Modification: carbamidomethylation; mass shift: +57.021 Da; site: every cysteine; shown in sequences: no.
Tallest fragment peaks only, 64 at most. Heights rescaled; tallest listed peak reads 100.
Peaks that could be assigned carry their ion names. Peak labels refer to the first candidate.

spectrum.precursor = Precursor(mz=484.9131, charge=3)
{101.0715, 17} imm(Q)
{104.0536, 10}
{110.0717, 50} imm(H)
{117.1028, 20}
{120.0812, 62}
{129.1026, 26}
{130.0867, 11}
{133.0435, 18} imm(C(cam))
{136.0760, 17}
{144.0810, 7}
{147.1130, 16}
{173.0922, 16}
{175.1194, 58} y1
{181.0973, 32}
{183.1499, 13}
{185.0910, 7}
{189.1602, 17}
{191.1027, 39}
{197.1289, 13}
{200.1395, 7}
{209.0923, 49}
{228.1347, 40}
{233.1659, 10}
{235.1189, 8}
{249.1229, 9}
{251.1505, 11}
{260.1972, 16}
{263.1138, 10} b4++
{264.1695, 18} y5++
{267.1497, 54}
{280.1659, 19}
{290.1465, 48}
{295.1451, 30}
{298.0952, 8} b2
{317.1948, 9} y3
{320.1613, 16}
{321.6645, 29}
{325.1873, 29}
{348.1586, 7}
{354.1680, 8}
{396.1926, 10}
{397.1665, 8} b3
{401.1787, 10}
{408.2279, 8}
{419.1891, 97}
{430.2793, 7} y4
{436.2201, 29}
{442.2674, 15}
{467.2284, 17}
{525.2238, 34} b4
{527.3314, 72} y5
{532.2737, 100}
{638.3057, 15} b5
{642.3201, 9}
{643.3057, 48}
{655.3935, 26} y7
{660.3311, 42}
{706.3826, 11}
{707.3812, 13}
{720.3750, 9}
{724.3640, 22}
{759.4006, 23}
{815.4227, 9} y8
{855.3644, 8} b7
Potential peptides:
- HCVQLCGAPLAAR, 0.99
Calculated monoisotopic mass: 1451.7126 Da | Precursor mass error: +3.4 ppm | Matched intensity: 24% | Bonds covered: 10 of 12 | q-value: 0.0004 | Measured neutral mass: 1451.717 Da | Order taken from the database: H1-C2

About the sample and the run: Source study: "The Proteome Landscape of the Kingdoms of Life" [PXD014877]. The sample: organism: Gallus gallus; fraction: high-pH fraction 7. Protease used: trypsin. Fragmentation: HCD; instrument: Q Exactive.